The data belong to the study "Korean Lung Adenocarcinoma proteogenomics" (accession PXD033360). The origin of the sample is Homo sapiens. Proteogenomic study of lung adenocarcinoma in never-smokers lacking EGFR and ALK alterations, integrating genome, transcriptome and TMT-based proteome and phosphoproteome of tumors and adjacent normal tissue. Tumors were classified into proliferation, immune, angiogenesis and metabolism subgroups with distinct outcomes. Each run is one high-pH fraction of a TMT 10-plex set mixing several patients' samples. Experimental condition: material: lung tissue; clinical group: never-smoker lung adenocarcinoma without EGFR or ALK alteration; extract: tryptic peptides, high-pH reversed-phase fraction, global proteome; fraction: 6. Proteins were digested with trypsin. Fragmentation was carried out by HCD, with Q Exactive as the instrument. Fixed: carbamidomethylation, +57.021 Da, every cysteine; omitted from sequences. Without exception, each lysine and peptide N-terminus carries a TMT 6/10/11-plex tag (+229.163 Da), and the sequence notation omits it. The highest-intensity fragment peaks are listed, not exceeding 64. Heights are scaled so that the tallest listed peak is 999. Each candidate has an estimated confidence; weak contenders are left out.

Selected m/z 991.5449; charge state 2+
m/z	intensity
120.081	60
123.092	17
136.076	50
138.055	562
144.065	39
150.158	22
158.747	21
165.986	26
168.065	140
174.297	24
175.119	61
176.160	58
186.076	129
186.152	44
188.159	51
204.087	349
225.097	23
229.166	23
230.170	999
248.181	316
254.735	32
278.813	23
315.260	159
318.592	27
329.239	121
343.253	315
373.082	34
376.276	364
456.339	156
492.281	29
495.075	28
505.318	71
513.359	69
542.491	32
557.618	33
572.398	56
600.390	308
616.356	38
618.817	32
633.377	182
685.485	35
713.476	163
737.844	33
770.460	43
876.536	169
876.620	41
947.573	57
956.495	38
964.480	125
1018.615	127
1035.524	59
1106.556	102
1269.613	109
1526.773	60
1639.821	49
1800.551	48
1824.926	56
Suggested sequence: ILGSLYAASEDQEK (0.99)
PTMs: only the fixed ones; Molecular formula: C82[13C]8H146N18[15N]2O29; Calculated monoisotopic mass: 1981.0774 Da; Matched intensity: 59%; From protein: RNA polymerase-associated protein CTR9 homolog (CTR9, Q6PD62); Position in protein: 380-393; Observed mass: 1981.075 Da; Residues the ladder does not order: S9-D11
Assigned peaks: 376.276 y_1 | 505.318 y_2 | 633.377 y_3 | 964.480 y_6 | 1035.524 y_7 | 1106.556 y_8 | 1269.613 y_9 | 1526.773 y_12 | 1639.821 y_13 | 343.253 b_1 | 456.339 b_2 | 513.359 b_3 | 600.390 b_4 | 713.476 b_5 | 876.536 b_6 | 947.573 b_7 | 1018.615 b_8 | 616.356 y_3-NH3 | 315.260 a_1 | 572.398 a_4 | 685.485 a_5 | 136.076 immonium Y | 230.170 tag ion